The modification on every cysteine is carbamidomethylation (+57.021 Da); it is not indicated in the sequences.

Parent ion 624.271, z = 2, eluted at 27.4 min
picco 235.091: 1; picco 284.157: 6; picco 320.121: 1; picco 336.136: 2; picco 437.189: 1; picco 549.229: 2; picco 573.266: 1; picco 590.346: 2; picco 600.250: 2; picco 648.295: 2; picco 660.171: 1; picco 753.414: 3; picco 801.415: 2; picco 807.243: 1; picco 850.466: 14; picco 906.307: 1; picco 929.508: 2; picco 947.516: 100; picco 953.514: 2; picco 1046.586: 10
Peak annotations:
235.091: y2
320.121: b3
336.136: y3
437.189: y4
549.229: b5
600.250: y5
648.295: b6
Top hit: GFDTQVYTTSE
Estimated confidence: 90%
Chemical formula: C54H78N12O22; Calculated monoisotopic mass: 1246.5354 Da; Bonds covered: 6 of 10; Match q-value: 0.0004; Protein: 3-isopropylmalate dehydrogenase (leuB, Q9ABN3); Protein's organism: Caulobacter vibrioides; Precursor neutral mass: 1246.527 Da; Cleavage: one end was not made by the enzyme; Residues the ladder does not order: G1-D3, T4-Q5, S10-E11

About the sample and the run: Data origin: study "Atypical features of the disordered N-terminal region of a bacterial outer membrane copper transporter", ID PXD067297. The sample was obtained from Caulobacter vibrioides NA1000. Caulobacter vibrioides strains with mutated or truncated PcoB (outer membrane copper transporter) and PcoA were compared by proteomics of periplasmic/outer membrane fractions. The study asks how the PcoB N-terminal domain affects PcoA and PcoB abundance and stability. Sample conditions: strain: NA1000; medium: PYE. The digest was prepared with trypsin. Instrument = timsTOF Pro.